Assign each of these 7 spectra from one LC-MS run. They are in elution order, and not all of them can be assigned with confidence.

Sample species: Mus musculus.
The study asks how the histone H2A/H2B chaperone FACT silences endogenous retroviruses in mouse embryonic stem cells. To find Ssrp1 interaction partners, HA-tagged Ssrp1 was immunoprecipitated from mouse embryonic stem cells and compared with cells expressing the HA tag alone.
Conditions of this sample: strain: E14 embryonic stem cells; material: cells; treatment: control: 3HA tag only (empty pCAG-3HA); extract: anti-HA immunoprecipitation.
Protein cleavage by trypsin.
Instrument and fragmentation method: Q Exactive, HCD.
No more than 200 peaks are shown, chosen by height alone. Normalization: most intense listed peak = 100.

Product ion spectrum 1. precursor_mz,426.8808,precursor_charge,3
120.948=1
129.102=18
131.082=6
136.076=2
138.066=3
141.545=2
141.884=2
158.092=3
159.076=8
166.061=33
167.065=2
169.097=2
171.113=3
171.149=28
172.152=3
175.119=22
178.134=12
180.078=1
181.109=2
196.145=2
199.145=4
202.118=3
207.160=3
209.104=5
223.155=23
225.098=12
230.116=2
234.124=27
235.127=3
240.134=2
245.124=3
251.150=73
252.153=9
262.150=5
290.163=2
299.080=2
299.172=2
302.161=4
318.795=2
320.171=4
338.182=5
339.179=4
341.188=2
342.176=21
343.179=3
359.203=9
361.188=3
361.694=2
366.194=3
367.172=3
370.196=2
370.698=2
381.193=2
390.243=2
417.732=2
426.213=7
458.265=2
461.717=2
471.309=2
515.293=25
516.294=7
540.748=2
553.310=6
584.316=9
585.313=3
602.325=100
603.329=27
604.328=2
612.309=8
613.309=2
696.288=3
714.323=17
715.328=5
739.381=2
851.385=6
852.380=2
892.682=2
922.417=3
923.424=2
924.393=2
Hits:
* VVSAAHC[+58.0055]YKSR | very likely, 90%
Ion assignments: y1 = 175.119 | y2 = 262.150 | y3 = 390.243 | y4 = 553.310 | y5 = 714.323 | y6 = 851.385 | y7 = 922.417 | y7 2+ = 461.717 | y9 2+ = 540.748 | b2 = 199.145 | y1-NH3 = 158.092 | y2-NH3 = 245.124 | a2 = 171.149 | imm Y = 136.076 | a2 M+1 = 172.152 | y5 M+1 = 715.328 | y7 M+1 = 923.424

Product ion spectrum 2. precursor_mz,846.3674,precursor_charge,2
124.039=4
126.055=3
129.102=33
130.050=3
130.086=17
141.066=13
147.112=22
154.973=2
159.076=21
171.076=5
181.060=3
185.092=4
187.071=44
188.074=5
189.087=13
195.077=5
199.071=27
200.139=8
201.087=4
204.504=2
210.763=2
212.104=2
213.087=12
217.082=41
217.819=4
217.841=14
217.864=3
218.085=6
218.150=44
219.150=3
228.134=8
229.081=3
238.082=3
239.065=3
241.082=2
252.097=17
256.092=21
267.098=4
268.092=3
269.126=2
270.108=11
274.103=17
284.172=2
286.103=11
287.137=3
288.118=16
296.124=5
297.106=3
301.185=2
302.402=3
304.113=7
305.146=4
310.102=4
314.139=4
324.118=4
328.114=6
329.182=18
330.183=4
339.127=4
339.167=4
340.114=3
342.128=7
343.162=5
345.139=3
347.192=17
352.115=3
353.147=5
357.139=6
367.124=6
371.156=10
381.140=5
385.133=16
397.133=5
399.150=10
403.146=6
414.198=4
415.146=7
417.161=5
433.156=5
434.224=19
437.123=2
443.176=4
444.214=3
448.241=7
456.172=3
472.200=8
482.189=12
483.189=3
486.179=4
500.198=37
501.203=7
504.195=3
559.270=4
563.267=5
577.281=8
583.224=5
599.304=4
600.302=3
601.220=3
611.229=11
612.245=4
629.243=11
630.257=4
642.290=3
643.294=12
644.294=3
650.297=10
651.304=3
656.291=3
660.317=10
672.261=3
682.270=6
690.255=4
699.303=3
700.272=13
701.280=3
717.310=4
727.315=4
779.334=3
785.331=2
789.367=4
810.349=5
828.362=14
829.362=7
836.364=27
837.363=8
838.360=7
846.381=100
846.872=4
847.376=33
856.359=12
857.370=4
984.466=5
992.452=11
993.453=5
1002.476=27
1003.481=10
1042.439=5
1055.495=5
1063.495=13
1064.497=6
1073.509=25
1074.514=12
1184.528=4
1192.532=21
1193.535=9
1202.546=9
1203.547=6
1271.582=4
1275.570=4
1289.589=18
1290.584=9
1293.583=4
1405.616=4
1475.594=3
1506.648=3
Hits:
* GEPESEAK(+27.99)GESESEAK | very likely, 85%
Calculated monoisotopic mass: 1690.7170 Da; Order taken from the database: G1-E2, P3-S5
Ion assignments: y1 = 147.112 | y2 = 218.150 | y3 = 347.192 | y4 = 434.224 | y5 = 563.267 | y6 = 650.297 | y7 = 779.334 | y8 = 836.364 | y9 = 992.452 | y10 = 1063.495 | y11 = 1192.532 | b2 = 187.071 | b5 = 500.198 | b6 = 629.243 | b7 = 700.272 | b10 = 1042.439 | y1-H2O = 129.102 | y1-NH3 = 130.086 | y2-H2O = 200.139 | y3-H2O = 329.182 | b5-H2O = 482.189 | b6-H2O = 611.229 | b7-H2O = 682.270 | a2 = 159.076 | a5 = 472.200 | int. GES-H2O = 256.092 | int. SEA-H2O = 270.108 | int. GES = 274.103 | int. SES-H2O = 286.103 | int. SEA = 288.118 | int. SES = 304.113 | int. K(+27.99)GE = 343.162 | int. GESE = 403.146 | int. EAK(+27.99)G = 414.198 | int. ESEA = 417.161 | int. ESES = 433.156 | int. EPES = 443.176 | b2 M+1 = 188.074 | y2 M+1 = 219.150 | y3-H2O M+1 = 330.183 | b5-H2O M+1 = 483.189 | b5 M+1 = 501.203 | y6 M+1 = 651.304 | b7 M+1 = 701.280 | y8 M+1 = 837.363 | y8 M+2 = 838.360 | y9 M+1 = 993.453 | y10 M+1 = 1064.497 | y11 M+1 = 1193.535

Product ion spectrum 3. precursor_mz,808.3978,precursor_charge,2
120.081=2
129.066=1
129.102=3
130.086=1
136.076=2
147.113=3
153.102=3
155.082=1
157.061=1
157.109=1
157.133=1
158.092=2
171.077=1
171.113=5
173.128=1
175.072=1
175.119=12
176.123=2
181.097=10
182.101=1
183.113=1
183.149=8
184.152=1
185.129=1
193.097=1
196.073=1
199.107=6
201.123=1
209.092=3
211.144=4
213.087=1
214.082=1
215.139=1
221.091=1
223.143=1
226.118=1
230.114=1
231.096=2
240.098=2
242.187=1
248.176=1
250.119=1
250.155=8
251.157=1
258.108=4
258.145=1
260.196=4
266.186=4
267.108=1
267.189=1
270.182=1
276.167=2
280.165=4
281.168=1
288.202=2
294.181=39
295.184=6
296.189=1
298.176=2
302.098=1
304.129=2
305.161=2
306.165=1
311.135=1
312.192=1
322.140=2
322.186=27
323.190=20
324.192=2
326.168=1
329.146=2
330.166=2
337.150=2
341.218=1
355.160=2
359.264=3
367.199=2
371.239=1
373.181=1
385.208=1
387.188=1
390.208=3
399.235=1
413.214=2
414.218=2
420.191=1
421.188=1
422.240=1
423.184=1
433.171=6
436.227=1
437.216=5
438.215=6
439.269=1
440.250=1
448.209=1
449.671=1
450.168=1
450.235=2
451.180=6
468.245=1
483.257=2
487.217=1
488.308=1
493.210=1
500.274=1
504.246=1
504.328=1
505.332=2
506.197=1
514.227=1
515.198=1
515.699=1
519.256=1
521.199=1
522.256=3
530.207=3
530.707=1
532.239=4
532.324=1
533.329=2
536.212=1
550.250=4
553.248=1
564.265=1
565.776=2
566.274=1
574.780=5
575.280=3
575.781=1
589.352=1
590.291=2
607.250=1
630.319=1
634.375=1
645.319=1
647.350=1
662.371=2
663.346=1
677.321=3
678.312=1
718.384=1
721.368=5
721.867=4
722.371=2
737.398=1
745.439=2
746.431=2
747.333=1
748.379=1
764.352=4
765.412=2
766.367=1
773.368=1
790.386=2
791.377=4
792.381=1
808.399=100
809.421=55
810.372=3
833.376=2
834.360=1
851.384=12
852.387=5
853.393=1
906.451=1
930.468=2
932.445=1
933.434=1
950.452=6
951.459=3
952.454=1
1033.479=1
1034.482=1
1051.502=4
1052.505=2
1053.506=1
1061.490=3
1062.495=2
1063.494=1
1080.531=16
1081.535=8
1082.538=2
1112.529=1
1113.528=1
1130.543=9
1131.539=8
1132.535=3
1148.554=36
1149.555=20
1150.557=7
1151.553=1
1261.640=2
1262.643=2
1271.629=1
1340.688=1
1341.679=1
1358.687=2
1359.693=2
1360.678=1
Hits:
* SST(-18.01)PLPTVSSSAENTR | likely, 80%
Ion assignments: y1 = 175.119 | y2 = 276.167 | y3 = 390.208 | y4 = 519.256 | y5 = 590.291 | y6 = 677.321 | y7 = 764.352 | y8 = 851.384 | y9 = 950.452 | y10 = 1051.502 | y11 = 1148.554 | y11 2+ = 574.780 | y12 = 1261.640 | y13 = 1358.687 | y14 2+ = 721.368 | b2 = 175.072 | b3 = 258.108 | b4 = 355.160 | b5 = 468.245 | b8 = 765.412 | y1-H2O = 157.109 | y1-NH3 = 158.092 | y3-NH3 = 373.181 | y7-NH3 = 747.333 | y8-H2O = 833.376 | y8-NH3 = 834.360 | y9-H2O = 932.445 | y9-NH3 = 933.434 | y11-H2O = 1130.543 | y11-H2O 2+ = 565.776 | y13-H2O = 1340.688 | b2-H2O = 157.061 | b3-H2O = 240.098 | b4-H2O = 337.150 | b5-H2O = 450.235 | a3 = 230.114 | a5 = 440.250 | prec 2+ = 808.399 | int. PTV-H2O = 280.165 | int. T(-18.01)PL = 294.181 | int. PTV = 298.176 | int. LPT = 312.192 | int. PTVS = 385.208 | y1 M+1 = 176.123 | int. PTV-H2O M+1 = 281.168 | int. T(-18.01)PL M+1 = 295.184 | int. T(-18.01)PL M+2 = 296.189 | y11-H2O 2+ M+1 = 566.274 | y11 2+ M+1 = 575.280 | y11 2+ M+2 = 575.781 | y14 2+ M+1 = 721.867 | y14 2+ M+2 = 722.371 | y8 M+1 = 852.387 | y8 M+2 = 853.393 | y9 M+1 = 951.459 | y9 M+2 = 952.454 | y10 M+1 = 1052.505 | y10 M+2 = 1053.506 | y11-H2O M+1 = 1131.539 | y11-H2O M+2 = 1132.535 | y11 M+1 = 1149.555 | y11 M+2 = 1150.557 | y11 M+3 = 1151.553 | y12 M+1 = 1262.643 | y13 M+1 = 1359.693

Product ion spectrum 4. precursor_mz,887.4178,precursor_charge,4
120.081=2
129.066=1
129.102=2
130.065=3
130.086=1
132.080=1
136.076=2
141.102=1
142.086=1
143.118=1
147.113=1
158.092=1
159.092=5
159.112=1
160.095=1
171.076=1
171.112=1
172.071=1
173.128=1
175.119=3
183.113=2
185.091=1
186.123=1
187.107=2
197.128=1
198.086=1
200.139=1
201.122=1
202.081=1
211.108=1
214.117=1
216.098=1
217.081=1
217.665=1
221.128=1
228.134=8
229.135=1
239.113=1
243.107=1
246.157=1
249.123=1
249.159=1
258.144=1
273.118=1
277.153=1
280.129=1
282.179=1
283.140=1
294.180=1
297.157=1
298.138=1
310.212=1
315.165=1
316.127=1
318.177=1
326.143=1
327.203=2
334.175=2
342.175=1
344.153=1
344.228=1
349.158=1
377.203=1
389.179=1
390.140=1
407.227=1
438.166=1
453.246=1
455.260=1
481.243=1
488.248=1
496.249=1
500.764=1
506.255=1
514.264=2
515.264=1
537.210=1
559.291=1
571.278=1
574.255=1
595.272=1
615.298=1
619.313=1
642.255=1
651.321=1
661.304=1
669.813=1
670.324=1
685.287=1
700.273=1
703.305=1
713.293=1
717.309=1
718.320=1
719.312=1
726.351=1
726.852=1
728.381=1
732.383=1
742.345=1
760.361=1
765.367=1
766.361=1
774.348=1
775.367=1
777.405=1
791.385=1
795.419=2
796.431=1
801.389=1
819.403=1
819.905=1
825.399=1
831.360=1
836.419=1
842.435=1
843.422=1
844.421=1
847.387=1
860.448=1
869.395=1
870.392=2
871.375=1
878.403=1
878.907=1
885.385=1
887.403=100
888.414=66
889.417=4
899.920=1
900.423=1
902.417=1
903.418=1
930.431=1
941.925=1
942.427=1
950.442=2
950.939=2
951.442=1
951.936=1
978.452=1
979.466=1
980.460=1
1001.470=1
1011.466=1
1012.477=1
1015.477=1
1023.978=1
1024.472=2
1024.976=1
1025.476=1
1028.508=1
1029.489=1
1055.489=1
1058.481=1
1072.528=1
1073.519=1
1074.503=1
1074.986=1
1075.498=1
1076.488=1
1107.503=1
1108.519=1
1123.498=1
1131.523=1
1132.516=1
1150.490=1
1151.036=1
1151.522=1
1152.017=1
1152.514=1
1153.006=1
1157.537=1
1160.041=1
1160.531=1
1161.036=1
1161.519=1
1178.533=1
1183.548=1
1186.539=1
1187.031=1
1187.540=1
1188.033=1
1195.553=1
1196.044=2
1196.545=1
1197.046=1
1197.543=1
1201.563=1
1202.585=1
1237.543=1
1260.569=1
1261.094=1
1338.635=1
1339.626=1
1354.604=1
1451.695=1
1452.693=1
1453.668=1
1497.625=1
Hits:
* LNVQK[+58.0055]SNWEAGNTFTC[+58.0055]SVLHEGLHNHHTEK | toss-up, 40%
Ion assignments: y1 = 147.113 | y3 = 377.203 | y4 = 514.264 | y5 = 651.321 | y6 = 765.367 | y7 = 902.417 | y9 = 1072.528 | y10 = 1201.563 | y11 = 1338.635 | y11 2+ = 669.813 | y12 = 1451.695 | y12 2+ = 726.351 | y14 2+ = 819.403 | y15 2+ = 899.920 | y16 2+ = 950.442 | y17 2+ = 1023.978 | y18 2+ = 1074.503 | y19 2+ = 1131.523 | y20 2+ = 1160.041 | y21 2+ = 1195.553 | y25 2+ = 1453.668 | b2 = 228.134 | b3 = 327.203 | b4 = 455.260 | b7 = 842.435 | b8 = 1028.508 | y1-H2O = 129.102 | y1-NH3 = 130.086 | y2-H2O = 258.144 | y4-H2O = 496.249 | y4-NH3 2+ = 249.123 | y7-NH3 = 885.385 | y9-NH3 = 1055.489 | y10-H2O = 1183.548 | y11-NH3 2+ = 661.304 | y16-NH3 2+ = 941.925 | y17-NH3 2+ = 1015.477 | y20-H2O 2+ = 1151.036 | y20-NH3 2+ = 1151.522 | y21-H2O 2+ = 1186.539 | b2-NH3 = 211.108 | b7-NH3 = 825.399 | b8-NH3 2+ = 506.255 | b13-NH3 2+ = 742.345 | a2 = 200.139 | int. AG = 129.066 | int. GL-CO = 143.118 | int. SV-CO = 159.112 | int. GL = 171.112 | int. GN = 172.071 | int. NV-CO = 186.123 | int. SV = 187.107 | int. NT-H2O = 198.086 | int. SN = 202.081 | int. NV = 214.117 | int. NT = 216.098 | int. HT = 239.113 | int. AGN = 243.107 | int. GNT = 273.118 | int. QK[+58.0055] = 315.165 | int. WE = 316.127 | int. NVQ = 342.175 | imm F = 120.081 | imm W = 159.092 | imm W M+1 = 160.095 | b2 M+1 = 229.135 | y4 M+1 = 515.264 | y12 2+ M+1 = 726.852 | y14 2+ M+1 = 819.905 | y15 2+ M+1 = 900.423 | y7 M+1 = 903.418 | y16-NH3 2+ M+1 = 942.427 | y16 2+ M+1 = 950.939 | y16 2+ M+2 = 951.442 | y16 2+ M+3 = 951.936 | y17 2+ M+1 = 1024.472 | y17 2+ M+2 = 1024.976 | y17 2+ M+3 = 1025.476 | y20-NH3 2+ M+1 = 1152.017 | y20-NH3 2+ M+2 = 1152.514 | y20-NH3 2+ M+3 = 1153.006 | y21-H2O 2+ M+1 = 1187.031 | y21-H2O 2+ M+2 = 1187.540 | y21-H2O 2+ M+3 = 1188.033 | y12 M+1 = 1452.693

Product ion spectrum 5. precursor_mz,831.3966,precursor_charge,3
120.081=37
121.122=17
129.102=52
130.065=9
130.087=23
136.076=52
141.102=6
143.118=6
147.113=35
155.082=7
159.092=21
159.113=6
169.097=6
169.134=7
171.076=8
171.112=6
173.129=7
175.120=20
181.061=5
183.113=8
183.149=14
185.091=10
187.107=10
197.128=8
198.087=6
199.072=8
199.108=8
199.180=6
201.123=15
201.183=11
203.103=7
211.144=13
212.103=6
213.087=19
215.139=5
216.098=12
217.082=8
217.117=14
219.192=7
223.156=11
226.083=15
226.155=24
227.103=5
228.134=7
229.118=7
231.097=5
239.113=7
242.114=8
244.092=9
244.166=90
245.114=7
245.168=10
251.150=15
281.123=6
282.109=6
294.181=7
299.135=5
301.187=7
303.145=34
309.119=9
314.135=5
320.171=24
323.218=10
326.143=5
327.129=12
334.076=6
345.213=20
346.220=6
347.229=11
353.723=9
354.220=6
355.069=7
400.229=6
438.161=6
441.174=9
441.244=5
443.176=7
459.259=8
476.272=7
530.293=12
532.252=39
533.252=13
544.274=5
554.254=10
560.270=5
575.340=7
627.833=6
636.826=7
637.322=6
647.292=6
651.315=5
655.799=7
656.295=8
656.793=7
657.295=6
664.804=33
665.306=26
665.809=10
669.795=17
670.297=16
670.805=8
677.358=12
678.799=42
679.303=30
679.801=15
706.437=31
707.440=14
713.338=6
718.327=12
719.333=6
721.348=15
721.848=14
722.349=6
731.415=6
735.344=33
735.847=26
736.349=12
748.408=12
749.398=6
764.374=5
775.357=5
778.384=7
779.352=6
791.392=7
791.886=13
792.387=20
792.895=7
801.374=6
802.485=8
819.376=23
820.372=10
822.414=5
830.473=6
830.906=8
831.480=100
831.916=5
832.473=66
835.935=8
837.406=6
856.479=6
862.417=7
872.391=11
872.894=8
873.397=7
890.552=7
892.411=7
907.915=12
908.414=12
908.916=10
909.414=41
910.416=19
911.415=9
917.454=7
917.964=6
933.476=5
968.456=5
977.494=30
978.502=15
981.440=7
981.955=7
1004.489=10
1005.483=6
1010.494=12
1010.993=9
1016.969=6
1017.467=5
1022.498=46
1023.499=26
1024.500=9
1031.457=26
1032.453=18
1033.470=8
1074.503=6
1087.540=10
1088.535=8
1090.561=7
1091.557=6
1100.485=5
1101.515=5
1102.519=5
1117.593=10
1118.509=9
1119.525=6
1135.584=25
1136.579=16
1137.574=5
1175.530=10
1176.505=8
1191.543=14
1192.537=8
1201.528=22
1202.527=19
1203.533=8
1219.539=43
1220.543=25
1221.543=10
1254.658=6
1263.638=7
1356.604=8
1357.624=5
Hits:
* YRPDWTPDSTHLIC[+58.0055]AFANTPK at M+1 | very likely, 90%
Ion assignments: y1 = 147.113 | y2 = 244.166 | y3 = 345.213 | y4 = 459.259 | y5 = 530.293 | y6 = 677.358 | y7 = 748.408 | y8 = 909.414 | y9 = 1022.498 | y10 = 1135.584 | y11 2+ = 636.826 | b2 = 320.171 | b4 = 532.252 | b5 = 718.327 | b6 = 819.376 | b8 = 1031.457 | b10 = 1219.539 | b11 = 1356.604 | b11 2+ = 678.799 | b12 2+ = 735.344 | b13 2+ = 791.886 | b14 2+ = 872.391 | b15 2+ = 907.915 | b16 2+ = 981.440 | b17 2+ = 1016.969 | y1-H2O = 129.102 | y1-NH3 = 130.087 | y2-H2O = 226.155 | y4-H2O = 441.244 | y9-H2O = 1004.489 | b2-NH3 = 303.145 | b6-H2O = 801.374 | b9-H2O = 1100.485 | b10-H2O = 1201.528 | b11-H2O 2+ = 669.795 | a10 = 1191.543 | int. TP-CO = 171.112 | int. PD-CO = 185.091 | int. NT-H2O = 198.087 | int. TP = 199.108 | int. PD = 213.087 | int. NT = 216.098 | int. HL-CO = 223.156 | int. TH = 239.113 | int. HL = 251.150 | int. TPD = 314.135 | int. STH = 326.143 | int. DSTH = 441.174 | imm F = 120.081 | imm Y = 136.076 | imm W = 159.092 | y2 M+1 = 245.168 | b4 M+1 = 533.252 | y11 2+ M+1 = 637.322 | b11-H2O 2+ M+1 = 670.297 | b11 2+ M+1 = 679.303 | b11 2+ M+2 = 679.801 | b5 M+1 = 719.333 | b12 2+ M+1 = 735.847 | b12 2+ M+2 = 736.349 | b13 2+ M+1 = 792.387 | b13 2+ M+2 = 792.895 | b6 M+1 = 820.372 | b14 2+ M+1 = 872.894 | b14 2+ M+2 = 873.397 | b15 2+ M+1 = 908.414 | b15 2+ M+2 = 908.916 | y8 M+1 = 910.416 | y8 M+2 = 911.415 | y9-H2O M+1 = 1005.483 | b17 2+ M+1 = 1017.467 | y9 M+1 = 1023.499 | y9 M+2 = 1024.500 | b8 M+1 = 1032.453 | y10 M+1 = 1136.579 | y10 M+2 = 1137.574 | a10 M+1 = 1192.537 | b10-H2O M+1 = 1202.527 | b10-H2O M+2 = 1203.533 | b10 M+1 = 1220.543 | b10 M+2 = 1221.543

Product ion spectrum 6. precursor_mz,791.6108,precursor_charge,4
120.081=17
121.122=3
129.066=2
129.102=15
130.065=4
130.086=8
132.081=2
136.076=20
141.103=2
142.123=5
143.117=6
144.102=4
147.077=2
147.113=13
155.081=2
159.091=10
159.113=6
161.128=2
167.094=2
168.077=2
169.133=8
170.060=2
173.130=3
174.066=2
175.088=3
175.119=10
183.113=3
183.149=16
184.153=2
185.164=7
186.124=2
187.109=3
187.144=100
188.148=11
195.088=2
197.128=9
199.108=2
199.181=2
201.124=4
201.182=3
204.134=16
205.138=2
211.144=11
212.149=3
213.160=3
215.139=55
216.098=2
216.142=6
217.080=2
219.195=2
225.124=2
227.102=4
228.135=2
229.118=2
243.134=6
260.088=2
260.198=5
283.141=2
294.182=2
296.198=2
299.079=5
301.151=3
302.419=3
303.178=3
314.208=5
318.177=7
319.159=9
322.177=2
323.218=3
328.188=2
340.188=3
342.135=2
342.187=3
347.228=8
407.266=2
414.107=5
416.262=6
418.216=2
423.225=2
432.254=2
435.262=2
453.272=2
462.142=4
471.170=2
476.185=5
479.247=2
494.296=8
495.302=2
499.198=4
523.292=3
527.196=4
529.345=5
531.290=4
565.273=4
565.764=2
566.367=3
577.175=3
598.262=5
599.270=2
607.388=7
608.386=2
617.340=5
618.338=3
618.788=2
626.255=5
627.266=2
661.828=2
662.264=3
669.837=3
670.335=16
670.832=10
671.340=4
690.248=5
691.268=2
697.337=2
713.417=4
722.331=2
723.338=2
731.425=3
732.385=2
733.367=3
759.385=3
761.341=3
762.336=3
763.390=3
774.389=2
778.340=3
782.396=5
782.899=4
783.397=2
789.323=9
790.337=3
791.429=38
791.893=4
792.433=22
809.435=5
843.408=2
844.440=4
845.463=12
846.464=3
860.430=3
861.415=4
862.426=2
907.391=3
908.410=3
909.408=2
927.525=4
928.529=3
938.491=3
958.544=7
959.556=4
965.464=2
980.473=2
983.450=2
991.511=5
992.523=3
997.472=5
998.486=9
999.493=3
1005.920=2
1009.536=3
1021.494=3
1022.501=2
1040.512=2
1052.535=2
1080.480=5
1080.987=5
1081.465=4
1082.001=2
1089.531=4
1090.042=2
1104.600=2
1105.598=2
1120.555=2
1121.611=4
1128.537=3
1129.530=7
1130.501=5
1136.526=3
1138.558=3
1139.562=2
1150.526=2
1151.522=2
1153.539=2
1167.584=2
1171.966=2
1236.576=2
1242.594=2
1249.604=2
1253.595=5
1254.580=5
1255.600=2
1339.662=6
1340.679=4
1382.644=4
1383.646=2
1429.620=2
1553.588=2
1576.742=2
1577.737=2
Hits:
* TLVLDC[+58.0055]HYPEDEIGHEDEAESDIFSIK at M+1 | very likely, 90%
Ion assignments: y1 = 147.113 | y2 = 260.198 | y3 = 347.228 | y4 = 494.296 | y5 = 607.388 | y7 = 809.435 | y8 = 938.491 | y9 = 1009.536 | y10 = 1138.558 | y11 = 1253.595 | y12 = 1382.644 | y14 = 1576.742 | y19 2+ = 1080.480 | y25 3+ = 983.450 | b2 = 215.139 | b3 = 314.208 | y1-H2O = 129.102 | y1-NH3 = 130.086 | y9-H2O = 991.511 | y10-H2O = 1120.555 | y11-NH3 = 1236.576 | y11-NH3 2+ = 618.788 | b2-H2O = 197.128 | b3-H2O = 296.198 | a2 = 187.144 | int. GH-CO = 167.094 | int. SI-CO = 173.130 | int. SI-H2O = 183.113 | int. LV-CO = 185.164 | int. GH = 195.088 | int. PE-CO = 199.108 | int. SI = 201.124 | int. LV = 213.160 | int. ES = 217.080 | int. EI-H2O = 225.124 | int. PE = 227.102 | int. LD = 229.118 | int. EI = 243.134 | int. C[+58.0055]H = 299.079 | int. VLD = 328.188 | int. DC[+58.0055]H = 414.107 | int. C[+58.0055]HY = 462.142 | int. PEDE = 471.170 | int. LDC[+58.0055]H = 527.196 | int. DC[+58.0055]HY = 577.175 | imm F = 120.081 | imm Y = 136.076 | a2 M+1 = 188.148 | b2 M+1 = 216.142 | y4 M+1 = 495.302 | y5 M+1 = 608.386 | y19 2+ M+1 = 1080.987 | y10 M+1 = 1139.562 | y12 M+1 = 1383.646 | y14 M+1 = 1577.737

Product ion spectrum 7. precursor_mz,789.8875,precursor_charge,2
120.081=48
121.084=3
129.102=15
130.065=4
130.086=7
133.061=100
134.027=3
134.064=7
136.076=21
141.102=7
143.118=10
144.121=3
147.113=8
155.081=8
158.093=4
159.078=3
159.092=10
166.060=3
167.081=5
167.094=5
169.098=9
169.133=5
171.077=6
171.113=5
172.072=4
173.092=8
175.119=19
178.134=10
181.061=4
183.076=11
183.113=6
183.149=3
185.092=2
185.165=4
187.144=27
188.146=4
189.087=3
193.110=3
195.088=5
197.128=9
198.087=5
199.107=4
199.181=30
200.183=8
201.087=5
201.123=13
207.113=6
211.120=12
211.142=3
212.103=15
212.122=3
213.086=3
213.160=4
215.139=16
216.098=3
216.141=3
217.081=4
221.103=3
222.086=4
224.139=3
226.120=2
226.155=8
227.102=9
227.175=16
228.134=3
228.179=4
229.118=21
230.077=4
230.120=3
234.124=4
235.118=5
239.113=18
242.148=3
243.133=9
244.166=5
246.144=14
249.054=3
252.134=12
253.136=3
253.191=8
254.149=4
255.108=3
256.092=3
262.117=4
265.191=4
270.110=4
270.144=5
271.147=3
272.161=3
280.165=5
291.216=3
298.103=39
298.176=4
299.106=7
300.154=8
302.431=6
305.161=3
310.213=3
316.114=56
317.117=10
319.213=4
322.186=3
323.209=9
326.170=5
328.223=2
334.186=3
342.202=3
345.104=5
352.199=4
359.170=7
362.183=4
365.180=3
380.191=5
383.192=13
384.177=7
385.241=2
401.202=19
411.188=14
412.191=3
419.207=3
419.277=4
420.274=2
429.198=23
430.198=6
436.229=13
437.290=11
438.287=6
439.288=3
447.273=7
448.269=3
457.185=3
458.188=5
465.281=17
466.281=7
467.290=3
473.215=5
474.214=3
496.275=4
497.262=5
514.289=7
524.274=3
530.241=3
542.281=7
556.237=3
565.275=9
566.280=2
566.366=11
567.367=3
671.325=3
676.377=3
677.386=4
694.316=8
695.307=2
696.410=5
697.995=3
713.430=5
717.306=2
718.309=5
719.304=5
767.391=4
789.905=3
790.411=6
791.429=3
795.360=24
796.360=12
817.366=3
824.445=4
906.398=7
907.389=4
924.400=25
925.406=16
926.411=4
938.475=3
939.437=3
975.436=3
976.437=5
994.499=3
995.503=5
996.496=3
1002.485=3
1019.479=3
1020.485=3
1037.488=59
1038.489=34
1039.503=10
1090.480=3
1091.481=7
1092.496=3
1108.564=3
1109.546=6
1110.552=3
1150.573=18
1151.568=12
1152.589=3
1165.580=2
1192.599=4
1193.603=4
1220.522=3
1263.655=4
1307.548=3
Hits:
* EADLILET(+27.99)EENFK | likely, 75%
Ion assignments: y1 = 147.113 | y6 = 795.360 | y7 = 924.400 | y8 = 1037.488 | y9 = 1150.573 | y10 = 1263.655 | b2 = 201.087 | b3 = 316.114 | b4 = 429.198 | b5 = 542.281 | y1-H2O = 129.102 | y1-NH3 = 130.086 | y7-H2O = 906.398 | y8-H2O = 1019.479 | b2-H2O = 183.076 | b3-H2O = 298.103 | b4-H2O = 411.188 | b5-H2O = 524.274 | a2 = 173.092 | a4 = 401.202 | a5 = 514.289 | int. ADL = 300.154 | int. DLI = 342.202 | imm F = 120.081 | imm F M+1 = 121.084 | b3-H2O M+1 = 299.106 | b3 M+1 = 317.117 | b4-H2O M+1 = 412.191 | b4 M+1 = 430.198 | y6 M+1 = 796.360 | y7 M+1 = 925.406 | y7 M+2 = 926.411 | y8-H2O M+1 = 1020.485 | y8 M+1 = 1038.489 | y9 M+1 = 1151.568